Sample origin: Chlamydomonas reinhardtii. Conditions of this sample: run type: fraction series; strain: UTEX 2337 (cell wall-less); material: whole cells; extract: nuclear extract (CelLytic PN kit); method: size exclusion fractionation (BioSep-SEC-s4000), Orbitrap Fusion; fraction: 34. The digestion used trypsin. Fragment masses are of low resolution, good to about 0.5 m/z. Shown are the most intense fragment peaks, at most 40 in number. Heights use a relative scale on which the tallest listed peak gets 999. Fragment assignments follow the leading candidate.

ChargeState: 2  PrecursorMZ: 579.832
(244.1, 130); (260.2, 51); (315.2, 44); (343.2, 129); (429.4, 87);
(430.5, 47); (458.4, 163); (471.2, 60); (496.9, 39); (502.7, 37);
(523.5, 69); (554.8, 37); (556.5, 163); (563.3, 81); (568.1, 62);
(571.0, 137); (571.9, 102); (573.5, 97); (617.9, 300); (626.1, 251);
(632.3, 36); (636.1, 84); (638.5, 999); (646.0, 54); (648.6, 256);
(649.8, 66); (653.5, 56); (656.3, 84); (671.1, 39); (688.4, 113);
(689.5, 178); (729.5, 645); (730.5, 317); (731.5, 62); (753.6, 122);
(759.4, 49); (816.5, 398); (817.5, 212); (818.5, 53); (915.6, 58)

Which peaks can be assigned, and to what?
y6 = 632.3 | y7 +P = 729.5 | y8++ +K = 429.4 | y10++ +GM = 523.5 | b6 = 626.1 | parent-H2O++ = 571.0 | y7 13C = 730.5

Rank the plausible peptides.
LGMKPVTGVTR [high, 98%]

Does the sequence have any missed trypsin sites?
None were missed.

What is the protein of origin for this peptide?
NAC-A/B domain-containing protein (CHLRE_15g635600v5, A0A2K3CWF7), residues 60 to 70.